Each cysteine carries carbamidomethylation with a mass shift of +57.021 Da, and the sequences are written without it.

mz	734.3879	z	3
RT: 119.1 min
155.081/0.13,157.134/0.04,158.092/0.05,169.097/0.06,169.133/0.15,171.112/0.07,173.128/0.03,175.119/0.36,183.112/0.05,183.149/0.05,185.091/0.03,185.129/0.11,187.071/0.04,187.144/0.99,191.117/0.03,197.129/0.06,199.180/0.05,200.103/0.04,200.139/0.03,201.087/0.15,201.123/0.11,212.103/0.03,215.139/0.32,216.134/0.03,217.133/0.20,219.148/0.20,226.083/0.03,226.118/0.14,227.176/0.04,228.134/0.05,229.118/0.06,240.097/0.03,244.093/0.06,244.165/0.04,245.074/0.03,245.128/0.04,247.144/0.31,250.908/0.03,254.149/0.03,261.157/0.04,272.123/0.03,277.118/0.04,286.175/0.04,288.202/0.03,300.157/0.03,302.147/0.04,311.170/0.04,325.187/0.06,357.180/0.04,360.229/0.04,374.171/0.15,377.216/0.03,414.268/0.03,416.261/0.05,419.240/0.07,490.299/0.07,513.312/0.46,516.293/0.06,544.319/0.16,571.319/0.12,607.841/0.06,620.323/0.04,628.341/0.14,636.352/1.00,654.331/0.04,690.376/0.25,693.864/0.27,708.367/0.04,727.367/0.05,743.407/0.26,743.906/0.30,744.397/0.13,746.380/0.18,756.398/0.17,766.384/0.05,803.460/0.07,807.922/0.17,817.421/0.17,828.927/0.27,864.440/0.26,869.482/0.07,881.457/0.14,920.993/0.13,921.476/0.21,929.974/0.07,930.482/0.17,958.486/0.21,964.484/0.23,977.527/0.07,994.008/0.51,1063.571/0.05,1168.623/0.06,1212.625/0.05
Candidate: TIAGPFEVDGPGGPIAFRPFR
Match probability: 99%
Modified residues: none | Chemical formula: C103H153N27O27 | Mass error: -0.5 ppm | Intensity explained: 53% | Source protein: Metallo-beta-lactamase domain-containing protein (SPO2743, Q5LPV6) | Location: 141-161
Marked peaks: int GP at 155.081, int IA-CO at 157.134, y1-NH3+ at 158.092, y1+ at 175.119, int IA at 185.129, a2+ at 187.144, b2-H2O+ at 197.129, int EV-CO at 201.123, int GPG at 212.103, b2+ at 215.139, int PF-CO at 217.133, int AGP at 226.118, int EV at 229.118, int PF at 245.128, int VDG at 272.123, int FE at 277.118, b3+ at 286.175, int GPF at 302.147, b4-H2O+ at 325.187, int PFE at 374.171, y3+ at 419.240, y11++ at 607.841, y12++ at 636.352, y13++ at 693.864, y14++ at 743.407, y14++ M+1 at 743.906, y15++ at 807.922, y16++ at 881.457, y17-NH3++ at 921.476, y17++ at 929.974, y18++ at 958.486, y19++ at 994.008

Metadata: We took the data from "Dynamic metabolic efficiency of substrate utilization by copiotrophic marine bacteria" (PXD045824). Species listed for the study: Alteromonas macleodii and Ruegeria pomeroyi DSS-3. Conditions of this sample: strain: DSS-3; material: cells; medium: acetate. Peptides were produced with trypsin as the protease. Instrument | Orbitrap Fusion.